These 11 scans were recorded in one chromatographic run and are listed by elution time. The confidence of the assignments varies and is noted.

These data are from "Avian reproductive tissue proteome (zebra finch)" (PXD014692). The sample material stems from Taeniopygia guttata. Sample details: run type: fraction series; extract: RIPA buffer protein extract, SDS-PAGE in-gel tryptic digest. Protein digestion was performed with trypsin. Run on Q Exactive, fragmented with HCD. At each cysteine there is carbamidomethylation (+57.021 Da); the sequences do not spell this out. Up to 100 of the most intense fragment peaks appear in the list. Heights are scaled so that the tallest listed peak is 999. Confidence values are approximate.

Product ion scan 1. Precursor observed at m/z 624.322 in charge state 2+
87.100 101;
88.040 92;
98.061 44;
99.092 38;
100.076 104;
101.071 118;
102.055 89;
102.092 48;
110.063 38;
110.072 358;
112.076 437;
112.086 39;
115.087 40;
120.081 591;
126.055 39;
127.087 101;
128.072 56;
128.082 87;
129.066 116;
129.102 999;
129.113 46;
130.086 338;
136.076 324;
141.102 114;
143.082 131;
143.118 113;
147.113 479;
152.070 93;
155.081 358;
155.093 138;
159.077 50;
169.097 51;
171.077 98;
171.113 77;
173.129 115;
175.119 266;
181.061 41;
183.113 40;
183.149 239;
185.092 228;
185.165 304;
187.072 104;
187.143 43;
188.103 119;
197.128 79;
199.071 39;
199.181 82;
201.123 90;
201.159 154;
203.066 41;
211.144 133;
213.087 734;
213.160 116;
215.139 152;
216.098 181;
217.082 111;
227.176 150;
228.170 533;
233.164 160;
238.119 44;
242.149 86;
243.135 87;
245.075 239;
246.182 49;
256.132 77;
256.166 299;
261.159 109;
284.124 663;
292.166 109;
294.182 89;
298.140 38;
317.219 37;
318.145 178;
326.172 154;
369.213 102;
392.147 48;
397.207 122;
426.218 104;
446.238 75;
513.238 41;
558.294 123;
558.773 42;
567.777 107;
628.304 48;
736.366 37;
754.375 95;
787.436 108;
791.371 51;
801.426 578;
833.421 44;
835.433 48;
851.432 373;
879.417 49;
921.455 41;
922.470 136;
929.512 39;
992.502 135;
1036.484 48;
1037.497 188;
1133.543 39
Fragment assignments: 88.04 (D immonium), 120.08 (F immonium), 129.10 (y1-H2O+), 130.09 (y1-NH3+), 147.11 (y1+), 183.15 (a2+), 211.14 (b2+), 284.12 (int(PDA)), 294.18 (y2+), 326.17 (b3+), 369.21 (a4+), 397.21 (b4+), 426.22 (y7++), 558.77 (y10-H2O++), 567.78 (y10++), 736.37 (y6-H2O+), 754.38 (y6+), 787.44 (y7-CH4SO+), 833.42 (y7-H2O+), 851.43 (y7+), 922.47 (y8+), 1037.50 (y9+)
Ranked matches: {"IPDAPP(ox)TM(ox)VFK": 0.70}

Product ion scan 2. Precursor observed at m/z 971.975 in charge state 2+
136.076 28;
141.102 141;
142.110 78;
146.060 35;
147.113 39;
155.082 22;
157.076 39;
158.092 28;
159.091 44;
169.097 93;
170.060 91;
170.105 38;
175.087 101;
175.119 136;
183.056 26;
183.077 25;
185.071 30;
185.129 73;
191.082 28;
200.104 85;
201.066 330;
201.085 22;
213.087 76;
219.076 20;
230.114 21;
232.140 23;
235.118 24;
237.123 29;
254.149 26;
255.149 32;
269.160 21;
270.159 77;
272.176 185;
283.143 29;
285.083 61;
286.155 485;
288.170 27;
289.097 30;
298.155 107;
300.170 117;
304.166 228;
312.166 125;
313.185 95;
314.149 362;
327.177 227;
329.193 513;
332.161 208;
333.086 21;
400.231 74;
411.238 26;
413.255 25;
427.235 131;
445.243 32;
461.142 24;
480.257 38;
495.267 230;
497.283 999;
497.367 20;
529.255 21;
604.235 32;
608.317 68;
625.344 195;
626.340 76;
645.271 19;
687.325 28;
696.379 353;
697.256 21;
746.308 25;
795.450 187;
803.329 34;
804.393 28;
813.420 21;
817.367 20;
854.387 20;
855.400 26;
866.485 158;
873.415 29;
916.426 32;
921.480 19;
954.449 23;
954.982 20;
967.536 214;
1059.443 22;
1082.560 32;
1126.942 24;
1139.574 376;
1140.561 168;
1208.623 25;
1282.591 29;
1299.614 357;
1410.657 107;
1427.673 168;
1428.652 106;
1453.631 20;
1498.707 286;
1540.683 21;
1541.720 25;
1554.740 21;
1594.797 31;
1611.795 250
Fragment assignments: 141.10 (int(PA-CO)), 155.08 (int(PG)), 158.09 (y1-NH3+), 159.09 (W immonium), 169.10 (int(PA)), 175.12 (y1+), 185.13 (int(LA)), 191.08 (a1+), 200.10 (int(AQ)), 232.14 (y2+), 289.10 (int(QC)), 304.17 (a2+), 312.17 (y3-NH3+), 313.19 (int(LAQ)), 314.15 (b2-H2O+), 329.19 (y3+), 332.16 (b2+), 333.09 (int(CGD)), 400.23 (y4+), 427.24 (b3-H2O+), 445.24 (b3+), 461.14 (int(QCGD)), 480.26 (y5-NH3+), 497.28 (y5+), 608.32 (y6-NH3+), 625.34 (y6+), 696.38 (y7+), 795.45 (y8+), 866.49 (y9+), 967.54 (y10+), 1082.56 (y11+), 1139.57 (y12+), 1282.59 (y13-NH3+), 1299.61 (y13+), 1410.66 (y14-NH3+), 1427.67 (y14+), 1428.65 (b13-H2O+), 1498.71 (y15+), 1611.80 (y16+)
Ranked matches: {"W(diox)ILAQCGDTAVAQPAPGR": 0.85}
Matched intensity: 64%
Bonds covered: 16 of 17

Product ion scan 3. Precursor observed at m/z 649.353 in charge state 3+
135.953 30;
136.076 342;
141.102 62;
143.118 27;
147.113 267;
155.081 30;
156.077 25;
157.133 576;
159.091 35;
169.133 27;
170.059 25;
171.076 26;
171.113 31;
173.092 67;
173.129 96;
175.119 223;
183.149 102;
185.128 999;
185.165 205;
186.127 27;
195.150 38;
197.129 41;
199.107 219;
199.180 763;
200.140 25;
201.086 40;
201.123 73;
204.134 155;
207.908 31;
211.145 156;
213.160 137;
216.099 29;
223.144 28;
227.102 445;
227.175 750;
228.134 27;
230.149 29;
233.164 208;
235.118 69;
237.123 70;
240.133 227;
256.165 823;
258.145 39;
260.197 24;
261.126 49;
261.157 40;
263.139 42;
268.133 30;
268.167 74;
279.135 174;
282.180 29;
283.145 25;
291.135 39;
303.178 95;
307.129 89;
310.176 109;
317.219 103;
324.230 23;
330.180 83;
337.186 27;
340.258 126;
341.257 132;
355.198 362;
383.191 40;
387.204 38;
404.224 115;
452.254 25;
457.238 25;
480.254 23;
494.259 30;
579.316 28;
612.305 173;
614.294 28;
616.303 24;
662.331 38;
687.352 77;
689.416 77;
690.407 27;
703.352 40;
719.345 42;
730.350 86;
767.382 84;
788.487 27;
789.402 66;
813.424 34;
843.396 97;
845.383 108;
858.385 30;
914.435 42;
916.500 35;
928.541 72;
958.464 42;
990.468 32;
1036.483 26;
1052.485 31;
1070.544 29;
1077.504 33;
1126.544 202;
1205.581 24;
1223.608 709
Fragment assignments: 136.08 (Y immonium), 147.11 (y1+), 157.13 (a2+), 159.09 (W immonium), 185.13 (b2+), 256.17 (b3+), 282.18 (int(ALP)), 310.18 (y2+), 337.19 (int(PEK-H2O)), 355.20 (int(PEK)), 457.24 (y3+), 494.26 (int(PPAID)), 612.31 (y10++), 730.35 (y5+), 789.40 (y13++), 845.38 (y6+), 958.46 (y7+), 1126.54 (y9+), 1223.61 (y10+)
Ranked matches: {"LAALPEKPPAIDW(ox)AFYK": 0.70}

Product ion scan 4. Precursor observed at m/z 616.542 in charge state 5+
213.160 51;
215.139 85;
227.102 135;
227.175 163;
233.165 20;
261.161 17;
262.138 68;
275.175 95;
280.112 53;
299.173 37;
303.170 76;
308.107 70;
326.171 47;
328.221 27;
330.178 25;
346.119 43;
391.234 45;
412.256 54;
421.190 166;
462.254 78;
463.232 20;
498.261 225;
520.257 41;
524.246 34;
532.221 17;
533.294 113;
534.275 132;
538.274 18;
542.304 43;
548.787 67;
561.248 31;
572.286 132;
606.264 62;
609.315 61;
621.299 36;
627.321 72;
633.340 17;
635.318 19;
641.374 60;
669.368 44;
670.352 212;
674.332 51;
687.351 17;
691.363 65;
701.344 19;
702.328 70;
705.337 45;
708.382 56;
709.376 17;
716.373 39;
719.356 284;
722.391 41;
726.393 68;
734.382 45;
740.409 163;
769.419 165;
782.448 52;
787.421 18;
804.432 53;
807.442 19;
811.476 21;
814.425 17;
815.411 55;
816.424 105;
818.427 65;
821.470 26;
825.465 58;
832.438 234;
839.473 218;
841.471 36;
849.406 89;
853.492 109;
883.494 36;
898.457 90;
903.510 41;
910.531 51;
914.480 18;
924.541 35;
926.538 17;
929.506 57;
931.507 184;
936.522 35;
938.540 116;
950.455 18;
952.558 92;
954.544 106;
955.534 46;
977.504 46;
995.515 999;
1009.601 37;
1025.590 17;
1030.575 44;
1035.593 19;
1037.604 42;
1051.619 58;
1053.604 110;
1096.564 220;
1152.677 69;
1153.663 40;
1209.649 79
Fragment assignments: 213.16 (int(LV)), 215.14 (int(LT)), 227.10 (int(PE)), 227.18 (b2+), 233.17 (int(FL-CO)), 261.16 (int(FL)), 262.14 (y2+), 280.11 (int(CF-CO)), 299.17 (int(LGQ)), 308.11 (int(CF)), 326.17 (int(PEV)), 328.22 (int(LLT)), 346.12 (int(GQC)), 412.26 (b4+), 421.19 (int(CFL)), 462.25 (y4+), 463.23 (int(PEVH)), 498.26 (y9++), 520.26 (int(CFLV)), 533.29 (y5+), 548.79 (y10++), 572.29 (b5+), 621.30 (int(PEVHAS)), 670.35 (y6+), 691.36 (a6+), 701.34 (b6-H2O+), 702.33 (b6-NH3+), 719.36 (b6+), 769.42 (y7+), 814.43 (b7-H2O+), 815.41 (b7-NH3+), 832.44 (b7+), 898.46 (y8+), 903.51 (a8+), 914.48 (b8-NH3+), 931.51 (b8+), 977.50 (y9-H2O+), 995.52 (y9+), 1030.58 (b9+), 1096.56 (y10+), 1209.65 (y11+)
Ranked matches: {"LLGQCFLVVVATRNPSLLTPEVHASLDK selected as M+1": 0.90, "LLGQCFLVVVATRN(deam)PSLLTPEVHASLDK": 0.10}
A deamidated peptide is hard to tell from a heavier isotope of the unmodified one.
Matched intensity: 58%
Bonds covered: 16 of 27

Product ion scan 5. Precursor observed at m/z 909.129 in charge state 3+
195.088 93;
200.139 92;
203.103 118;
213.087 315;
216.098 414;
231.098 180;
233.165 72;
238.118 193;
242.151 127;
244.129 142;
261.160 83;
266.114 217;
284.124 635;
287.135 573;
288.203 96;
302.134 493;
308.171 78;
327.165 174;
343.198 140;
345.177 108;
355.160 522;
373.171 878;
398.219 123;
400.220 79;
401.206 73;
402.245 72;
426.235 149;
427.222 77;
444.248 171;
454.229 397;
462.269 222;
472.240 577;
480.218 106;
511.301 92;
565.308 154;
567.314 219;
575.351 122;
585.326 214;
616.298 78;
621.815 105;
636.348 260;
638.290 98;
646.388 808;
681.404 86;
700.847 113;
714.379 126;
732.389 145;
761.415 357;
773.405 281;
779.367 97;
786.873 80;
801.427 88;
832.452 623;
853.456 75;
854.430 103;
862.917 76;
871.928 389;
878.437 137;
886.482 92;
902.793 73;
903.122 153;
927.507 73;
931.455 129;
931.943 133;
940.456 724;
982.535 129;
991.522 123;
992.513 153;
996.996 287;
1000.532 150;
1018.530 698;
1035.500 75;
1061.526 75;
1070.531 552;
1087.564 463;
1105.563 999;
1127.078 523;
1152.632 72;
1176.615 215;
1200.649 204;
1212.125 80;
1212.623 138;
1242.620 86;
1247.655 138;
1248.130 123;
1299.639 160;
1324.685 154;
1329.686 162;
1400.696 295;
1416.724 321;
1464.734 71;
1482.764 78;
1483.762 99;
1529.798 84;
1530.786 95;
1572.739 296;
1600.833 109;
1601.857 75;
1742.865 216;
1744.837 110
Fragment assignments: 195.09 (int(HG)), 203.10 (a2+), 213.09 (b2-H2O+), 231.10 (b2+), 233.17 (int(IF-CO)), 242.15 (int(AAV)), 244.13 (int(TAA)), 261.16 (int(IF)), 284.12 (b3-H2O+), 288.20 (y2+), 302.13 (b3+), 308.17 (int(LHG)), 343.20 (int(TAAV)), 345.18 (a4+), 355.16 (b4-H2O+), 373.17 (b4+), 398.22 (int(FLH)), 444.25 (a5+), 454.23 (b5-H2O+), 462.27 (y4+), 472.24 (b5+), 511.30 (int(IFLH)), 567.31 (b6-H2O+), 575.35 (y5+), 585.33 (b6+), 621.82 (y11++), 646.39 (y6+), 700.85 (y13++), 714.38 (b7-H2O+), 732.39 (b7+), 761.42 (y7+), 786.87 (y15++), 832.45 (y8+), 862.92 (y17-H2O++), 871.93 (y17++), 902.79 (parent-H2O+++), 903.12 (parent-NH3+++), 931.46 (y18-H2O++), 931.94 (y18-NH3++), 940.46 (y18++), 982.54 (b9+), 997.00 (y19++), 1018.53 (y9+), 1061.53 (y20-H2O++), 1070.53 (y20++), 1105.56 (y10+), 1127.08 (y21++), 1152.63 (b11+), 1176.62 (y22++), 1212.13 (y23++), 1212.62 (y23++ M+1), 1242.62 (y11+), 1247.66 (y24++), 1299.64 (y12+), 1324.69 (b13+), 1400.70 (y13+), 1482.76 (b15+), 1483.76 (b15+ M+1), 1572.74 (y15+)
Ranked matches: {"ETAAVIFLHGLGDTGHSWADALSSIR selected as M+1": 0.99}
Matched intensity: 71%
Bonds covered: 20 of 25

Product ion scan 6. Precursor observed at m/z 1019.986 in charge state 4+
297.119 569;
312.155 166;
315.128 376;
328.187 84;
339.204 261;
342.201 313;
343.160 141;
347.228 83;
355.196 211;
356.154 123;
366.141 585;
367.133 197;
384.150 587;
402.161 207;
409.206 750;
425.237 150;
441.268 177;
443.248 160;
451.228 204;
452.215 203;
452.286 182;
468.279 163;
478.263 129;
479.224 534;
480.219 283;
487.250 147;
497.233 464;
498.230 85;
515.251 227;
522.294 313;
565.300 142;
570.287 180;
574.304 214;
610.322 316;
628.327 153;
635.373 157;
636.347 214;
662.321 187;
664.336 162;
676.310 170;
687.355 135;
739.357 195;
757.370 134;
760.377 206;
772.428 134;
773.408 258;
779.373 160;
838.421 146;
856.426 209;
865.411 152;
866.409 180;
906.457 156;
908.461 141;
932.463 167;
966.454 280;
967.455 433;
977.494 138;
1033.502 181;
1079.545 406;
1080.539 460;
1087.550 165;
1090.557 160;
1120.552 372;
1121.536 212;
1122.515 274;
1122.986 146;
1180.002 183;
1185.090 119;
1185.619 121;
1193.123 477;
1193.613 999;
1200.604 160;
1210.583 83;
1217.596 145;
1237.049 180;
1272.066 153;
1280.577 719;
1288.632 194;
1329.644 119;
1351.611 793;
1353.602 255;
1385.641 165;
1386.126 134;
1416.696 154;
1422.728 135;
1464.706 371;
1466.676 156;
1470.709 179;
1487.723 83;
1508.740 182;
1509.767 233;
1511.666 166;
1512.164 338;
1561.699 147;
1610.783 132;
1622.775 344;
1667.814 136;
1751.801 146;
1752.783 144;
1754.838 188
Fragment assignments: 297.12 (b3-H2O+), 315.13 (b3+), 328.19 (int(EVV)), 342.20 (int(LEV)), 367.13 (int(NHN(deam))), 384.15 (b4-H2O+), 402.16 (b4+), 409.21 (y3+), 441.27 (int(LEVV)), 443.25 (int(SLLE)), 480.22 (int(NHN(deam)L)), 487.25 (a5+), 497.23 (b5-H2O+), 515.25 (b5+), 522.29 (y4+), 610.32 (b6-H2O+), 628.33 (b6+), 635.37 (y5+), 676.31 (y11++), 739.36 (b7-H2O+), 757.37 (b7+), 772.43 (y6+), 838.42 (b8-H2O+), 856.43 (b8+), 908.46 (b17-NH3++), 932.46 (y7+), 1033.50 (y8+), 1120.55 (y9+), 1122.52 (y20++), 1180.00 (y21++), 1272.07 (y23++), 1280.58 (y10+), 1288.63 (b12-NH3+), 1351.61 (y11+), 1386.13 (y25++), 1464.71 (y12+), 1511.67 (y27++), 1512.16 (y27++ M+1), 1622.78 (y14+), 1751.80 (y15+)
Ranked matches: {"EGQSLLEVVVNHN(deam)LAIDGFGACEGTLACSTCHLIFDK selected as M+1": 0.45, "EGQSLLEVVVN(deam)HNLAIDGFGACEGTLACSTCHLIFDK selected as M+1": 0.30, "EGQSLLEVVVNHNLAIDGFGACEGTLACSTCHLIFDK selected as M+2": 0.10}
A deamidated peptide is hard to tell from a heavier isotope of the unmodified one.

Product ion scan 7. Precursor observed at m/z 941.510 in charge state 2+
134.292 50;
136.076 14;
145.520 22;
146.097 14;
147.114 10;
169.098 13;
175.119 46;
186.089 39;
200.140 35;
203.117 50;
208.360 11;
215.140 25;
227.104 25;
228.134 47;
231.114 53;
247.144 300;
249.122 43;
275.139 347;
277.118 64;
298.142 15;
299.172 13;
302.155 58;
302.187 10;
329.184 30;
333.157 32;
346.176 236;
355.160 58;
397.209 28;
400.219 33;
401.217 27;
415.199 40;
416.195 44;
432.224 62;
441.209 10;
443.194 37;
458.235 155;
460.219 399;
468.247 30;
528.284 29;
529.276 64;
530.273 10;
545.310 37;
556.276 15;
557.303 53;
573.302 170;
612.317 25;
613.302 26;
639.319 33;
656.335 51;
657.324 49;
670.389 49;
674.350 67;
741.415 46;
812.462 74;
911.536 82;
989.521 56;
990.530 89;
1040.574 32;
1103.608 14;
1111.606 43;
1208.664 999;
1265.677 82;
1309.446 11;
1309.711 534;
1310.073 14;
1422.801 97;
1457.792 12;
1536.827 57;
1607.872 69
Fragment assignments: 169.10 (int(PA)), 175.12 (y1+), 186.09 (int(AN)), 200.14 (int(NI-CO)), 215.14 (int(IT)), 227.10 (int(PE)), 228.13 (int(NI)), 247.14 (a2+), 275.14 (b2+), 298.14 (int(PAE)), 299.17 (int(ANI)), 329.18 (int(NIT)), 333.16 (int(FAN)), 346.18 (b3+), 397.21 (int(PAEV)), 400.22 (int(ANIT)), 401.22 (y3+), 432.22 (a4+), 441.21 (y4-NH3+), 443.19 (b4-NH3+), 458.24 (y4+), 460.22 (b4+), 468.25 (int(PAEVA)), 545.31 (a5+), 556.28 (b5-NH3+), 557.30 (y5+), 573.30 (b5+), 656.34 (b6-H2O+), 657.32 (b6-NH3+), 670.39 (y6+), 674.35 (b6+), 812.46 (y8+), 911.54 (y9+), 1040.57 (y10+), 1111.61 (y11+), 1208.66 (y12+), 1309.71 (y13+), 1422.80 (y14+), 1536.83 (y15+), 1607.87 (y16+)
Ranked matches: {"(+26)-TFANITPAEVAALVGPER": 0.85}
Matched intensity: 81%
Bonds covered: 14 of 17

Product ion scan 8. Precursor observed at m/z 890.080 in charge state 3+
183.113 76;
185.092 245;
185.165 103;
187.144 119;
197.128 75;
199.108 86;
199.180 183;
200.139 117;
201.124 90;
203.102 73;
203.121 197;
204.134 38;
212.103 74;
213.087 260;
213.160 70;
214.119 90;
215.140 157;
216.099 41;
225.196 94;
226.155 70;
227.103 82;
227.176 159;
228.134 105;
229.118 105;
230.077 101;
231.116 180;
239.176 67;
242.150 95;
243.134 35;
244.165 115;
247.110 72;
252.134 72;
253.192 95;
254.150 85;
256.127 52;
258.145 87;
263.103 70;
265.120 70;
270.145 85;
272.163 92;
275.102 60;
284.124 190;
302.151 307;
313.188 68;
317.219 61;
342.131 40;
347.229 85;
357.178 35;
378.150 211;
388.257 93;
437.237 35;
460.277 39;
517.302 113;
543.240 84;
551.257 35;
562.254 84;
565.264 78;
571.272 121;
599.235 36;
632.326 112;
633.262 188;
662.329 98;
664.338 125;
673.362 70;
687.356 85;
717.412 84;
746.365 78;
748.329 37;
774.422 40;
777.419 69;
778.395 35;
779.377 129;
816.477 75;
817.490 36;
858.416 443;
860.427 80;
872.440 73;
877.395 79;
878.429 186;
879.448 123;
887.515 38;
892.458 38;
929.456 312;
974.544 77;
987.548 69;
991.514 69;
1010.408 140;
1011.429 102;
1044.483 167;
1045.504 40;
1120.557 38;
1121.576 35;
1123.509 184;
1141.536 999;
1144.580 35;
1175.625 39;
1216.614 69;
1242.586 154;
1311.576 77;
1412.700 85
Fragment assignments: 203.12 (a2+), 231.12 (b2+), 242.15 (int(AGI)), 254.15 (int(GLT-H2O)), 272.16 (int(GLT)), 284.12 (int(PDA)), 302.15 (int(LMG)), 317.22 (y3+), 342.13 (int(PED)), 378.15 (b3+), 388.26 (y4+), 517.30 (y5+), 571.27 (y11++), 599.24 (int(PEDEAG)), 632.33 (y6+), 748.33 (b6+), 858.42 (y8+), 929.46 (y9+), 1010.41 (b8+), 1044.48 (y10+), 1123.51 (b9+), 1141.54 (y11+), 1242.59 (y12+), 1311.58 (b11+), 1412.70 (y14+)
Ranked matches: {"MVM(ox)PSWFDLMGLTPDAPEDEAGIK selected as M+2": 0.65, "M(ox)VMPSWFDLMGLTPDAPEDEAGIK selected as M+2": 0.30}
The fragments leave the site open.

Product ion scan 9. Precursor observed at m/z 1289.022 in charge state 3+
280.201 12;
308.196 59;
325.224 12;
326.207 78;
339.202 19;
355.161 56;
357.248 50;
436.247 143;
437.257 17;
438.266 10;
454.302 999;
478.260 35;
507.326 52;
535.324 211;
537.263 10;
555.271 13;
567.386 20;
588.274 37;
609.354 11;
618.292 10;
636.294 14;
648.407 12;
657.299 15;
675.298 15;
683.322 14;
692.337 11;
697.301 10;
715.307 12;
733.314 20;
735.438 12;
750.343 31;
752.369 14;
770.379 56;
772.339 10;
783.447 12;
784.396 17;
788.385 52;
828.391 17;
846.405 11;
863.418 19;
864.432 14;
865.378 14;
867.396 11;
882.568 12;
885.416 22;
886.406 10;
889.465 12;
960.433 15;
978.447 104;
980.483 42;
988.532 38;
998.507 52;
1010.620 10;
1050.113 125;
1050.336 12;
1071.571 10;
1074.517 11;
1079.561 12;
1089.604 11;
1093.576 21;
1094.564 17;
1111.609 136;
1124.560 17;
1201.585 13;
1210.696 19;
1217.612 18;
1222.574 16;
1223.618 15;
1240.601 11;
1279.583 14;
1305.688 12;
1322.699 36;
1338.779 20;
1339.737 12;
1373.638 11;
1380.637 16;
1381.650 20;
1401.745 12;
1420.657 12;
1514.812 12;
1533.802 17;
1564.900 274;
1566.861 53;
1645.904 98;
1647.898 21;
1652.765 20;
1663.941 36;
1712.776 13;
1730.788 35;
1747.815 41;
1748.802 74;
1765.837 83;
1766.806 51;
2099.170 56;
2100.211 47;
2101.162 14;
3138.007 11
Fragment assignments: 308.20 (int(LPP)), 339.20 (int(PLQ)), 355.16 (int(PEQ)), 357.25 (y3+), 438.27 (int(PLQV)), 454.30 (y4+), 535.32 (int(PPLQV)), 555.27 (int(PEQVT)), 567.39 (y5+), 588.27 (int(PFGTGQ)), 618.29 (b6-H2O+), 636.29 (b6+), 733.31 (b7-NH3+), 750.34 (b7+), 846.41 (b8-NH3+), 863.42 (b8+), 882.57 (y8+), 960.43 (b9-H2O+), 978.45 (b9+), 1010.62 (y9+), 1050.11 (y19++), 1222.57 (b11+), 1279.58 (b12+), 1338.78 (y12+), 1380.64 (b13+), 1381.65 (b13+ M+1), 1420.66 (b14-NH3+), 1564.90 (y14+), 1652.77 (b16+), 1663.94 (y15+), 1747.82 (b17-H2O+), 1748.80 (b17-NH3+), 1765.84 (b17+), 2099.17 (y19+)
Ranked matches: {"ISSSFNNLDPFGTGQSLPPLQVPEQVTQTTLIPPLK selected as M+1": 0.90}
Matched intensity: 61%
Bonds covered: 17 of 35

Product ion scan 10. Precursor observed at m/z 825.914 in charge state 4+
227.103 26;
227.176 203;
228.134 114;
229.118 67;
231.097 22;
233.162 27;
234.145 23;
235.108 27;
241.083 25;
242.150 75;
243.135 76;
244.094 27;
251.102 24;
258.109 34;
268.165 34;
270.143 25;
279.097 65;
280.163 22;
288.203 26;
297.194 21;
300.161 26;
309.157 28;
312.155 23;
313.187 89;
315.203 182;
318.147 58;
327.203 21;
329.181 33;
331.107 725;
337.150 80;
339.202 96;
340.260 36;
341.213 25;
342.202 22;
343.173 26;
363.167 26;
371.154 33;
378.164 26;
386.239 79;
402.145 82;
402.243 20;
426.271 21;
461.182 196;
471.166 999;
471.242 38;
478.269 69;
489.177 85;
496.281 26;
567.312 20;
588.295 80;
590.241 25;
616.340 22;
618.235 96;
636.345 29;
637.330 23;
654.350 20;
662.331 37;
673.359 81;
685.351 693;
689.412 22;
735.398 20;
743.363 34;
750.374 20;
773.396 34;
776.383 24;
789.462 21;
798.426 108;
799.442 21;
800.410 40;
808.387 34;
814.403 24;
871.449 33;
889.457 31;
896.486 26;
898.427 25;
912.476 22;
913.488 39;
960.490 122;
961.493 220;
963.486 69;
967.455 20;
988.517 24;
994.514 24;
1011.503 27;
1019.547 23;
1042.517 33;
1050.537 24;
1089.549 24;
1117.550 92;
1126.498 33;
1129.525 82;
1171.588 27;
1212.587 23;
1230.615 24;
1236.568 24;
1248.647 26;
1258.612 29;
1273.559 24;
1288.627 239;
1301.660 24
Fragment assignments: 315.20 (y3+), 329.18 (int(SQI)), 339.20 (b3-H2O+), 342.20 (int(ELV)), 343.17 (y7++), 371.15 (int(PSDA)), 386.24 (y4+), 471.24 (int(ELVE)), 567.31 (b5-H2O+), 588.30 (y6+), 654.35 (b6-H2O+), 685.35 (y7+), 750.37 (b13++), 798.43 (y8+), 800.41 (b7+), 871.45 (b15++), 896.49 (b8-NH3+), 912.48 (b16-NH3++), 913.49 (b8+), 1042.52 (y10+), 1129.53 (y11+), 1171.59 (b10+), 1212.59 (y12-H2O+), 1230.62 (a11+), 1258.61 (b11+)
Ranked matches: {"IKDVESQIEESLQELVETTSDQ(deam)LPSDAPAK": 0.65, "IKDVESQIEESLQELVETTSDQLPSDAPAK selected as M+1": 0.20}
A deamidated peptide is hard to tell from a heavier isotope of the unmodified one.

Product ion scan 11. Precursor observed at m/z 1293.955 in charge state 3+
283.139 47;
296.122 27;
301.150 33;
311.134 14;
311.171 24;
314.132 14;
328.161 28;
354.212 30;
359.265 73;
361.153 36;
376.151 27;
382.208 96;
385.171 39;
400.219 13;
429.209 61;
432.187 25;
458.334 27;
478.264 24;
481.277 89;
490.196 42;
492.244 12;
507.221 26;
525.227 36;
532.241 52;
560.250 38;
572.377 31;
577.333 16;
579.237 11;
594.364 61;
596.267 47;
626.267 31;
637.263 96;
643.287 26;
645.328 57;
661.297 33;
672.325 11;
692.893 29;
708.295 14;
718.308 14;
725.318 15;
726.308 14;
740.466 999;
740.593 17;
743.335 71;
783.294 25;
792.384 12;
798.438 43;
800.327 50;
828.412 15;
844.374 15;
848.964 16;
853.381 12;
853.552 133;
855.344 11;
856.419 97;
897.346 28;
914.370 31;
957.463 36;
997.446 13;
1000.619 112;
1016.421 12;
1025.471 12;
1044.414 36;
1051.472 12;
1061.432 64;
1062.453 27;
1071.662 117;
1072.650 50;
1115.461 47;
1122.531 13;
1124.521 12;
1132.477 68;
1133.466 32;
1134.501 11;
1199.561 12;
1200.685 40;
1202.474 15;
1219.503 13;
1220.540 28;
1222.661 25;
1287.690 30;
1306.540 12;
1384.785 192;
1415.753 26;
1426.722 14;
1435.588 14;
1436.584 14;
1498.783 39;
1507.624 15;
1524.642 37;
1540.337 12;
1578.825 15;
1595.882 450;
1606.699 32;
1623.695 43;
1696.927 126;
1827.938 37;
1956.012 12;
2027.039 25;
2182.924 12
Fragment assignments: 283.14 (int(PAN)), 296.12 (int(PSE-H2O)), 301.15 (int(TQA)), 314.13 (int(PSE)), 328.16 (int(QAQ)), 359.27 (y3+), 361.15 (int(QMT)), 376.15 (b3+), 382.21 (int(PANV)), 385.17 (int(PSEA)), 400.22 (int(AVTQ)), 429.21 (int(TQAQ)), 458.33 (y4+), 481.28 (int(PANVV)), 490.20 (b4+), 525.23 (int(PNPSE)), 532.24 (int(PSEAF)), 572.38 (y5+), 594.36 (int(PANVVL)), 596.27 (int(PNPSEA)), 637.26 (b5+), 692.89 (y13++), 740.47 (y7+), 783.29 (b6-NH3+), 798.44 (y15++), 800.33 (b6+), 848.96 (y16++), 853.55 (y8+), 897.35 (b7-NH3+), 914.37 (b7+), 997.45 (b8-CH4SO+), 1000.62 (y9+), 1044.41 (b8-NH3+), 1061.43 (b8+), 1071.66 (y10+), 1115.46 (b9-NH3+), 1132.48 (b9+), 1200.69 (y11+), 1202.47 (b10-NH3+), 1219.50 (b10+), 1306.54 (b11+), 1384.79 (y13+), 1435.59 (b12-H2O+), 1436.58 (b12-NH3+), 1507.62 (b13-NH3+), 1524.64 (b13+), 1578.83 (y15-NH3+), 1595.88 (y15+), 1606.70 (b14-NH3+), 1623.70 (b14+), 1696.93 (y16+), 1827.94 (y17+), 1956.01 (y18+), 2027.04 (y19+), 2182.92 (b19+)
Ranked matches: {"M(ox)LDNFYNFASSFAVTQAQMTPNPSEAFIPANVVLK selected as M+1": 0.60, "M(ox)LDNFYNFASSFAVTQ(deam)AQMTPNPSEAFIPANVVLK": 0.30, "M(ox)LDNFYNFASSFAVTQAQ(deam)MTPNPSEAFIPANVVLK": 0.05}
A deamidated peptide is hard to tell from a heavier isotope of the unmodified one.